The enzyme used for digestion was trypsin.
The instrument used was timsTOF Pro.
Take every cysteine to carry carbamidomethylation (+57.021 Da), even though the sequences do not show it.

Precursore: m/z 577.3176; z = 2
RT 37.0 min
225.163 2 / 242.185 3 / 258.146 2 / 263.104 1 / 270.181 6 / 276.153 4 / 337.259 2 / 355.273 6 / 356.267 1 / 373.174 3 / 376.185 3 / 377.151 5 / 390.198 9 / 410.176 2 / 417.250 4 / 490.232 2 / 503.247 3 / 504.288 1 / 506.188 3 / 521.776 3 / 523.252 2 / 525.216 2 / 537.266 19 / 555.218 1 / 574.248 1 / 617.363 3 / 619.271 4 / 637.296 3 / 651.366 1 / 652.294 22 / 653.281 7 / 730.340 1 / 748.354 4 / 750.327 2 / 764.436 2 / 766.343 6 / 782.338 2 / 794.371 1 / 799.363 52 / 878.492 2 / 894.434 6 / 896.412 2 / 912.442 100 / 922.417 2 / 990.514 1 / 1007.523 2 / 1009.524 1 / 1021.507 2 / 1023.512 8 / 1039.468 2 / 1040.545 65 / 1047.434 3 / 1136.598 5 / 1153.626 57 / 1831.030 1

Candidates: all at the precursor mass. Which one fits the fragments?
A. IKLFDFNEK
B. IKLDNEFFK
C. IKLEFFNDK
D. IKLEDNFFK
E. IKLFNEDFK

A, which is IKLFDFNEK.

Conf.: 0.99
Assignments:
- b2-NH3, 225.163
- b2, 242.185
- y2-H2O, 258.146
- internal FD, 263.104
- y2, 276.153
- b3-H2O, 337.259
- b3, 355.273
- y3-NH3, 373.174
- internal LFD, 376.185
- y3, 390.198
- internal DFNE, 506.188
- internal LFDF, 523.252
- y4, 537.266
- b5, 617.363
- y5, 652.294
- b6, 764.436
- y6-NH3, 782.338
- y6, 799.363
- b7, 878.492
- y7-H2O, 894.434
- y7, 912.442
- b8, 1007.523
- y8-NH3, 1023.512
- y8, 1040.545
- parent, 1153.626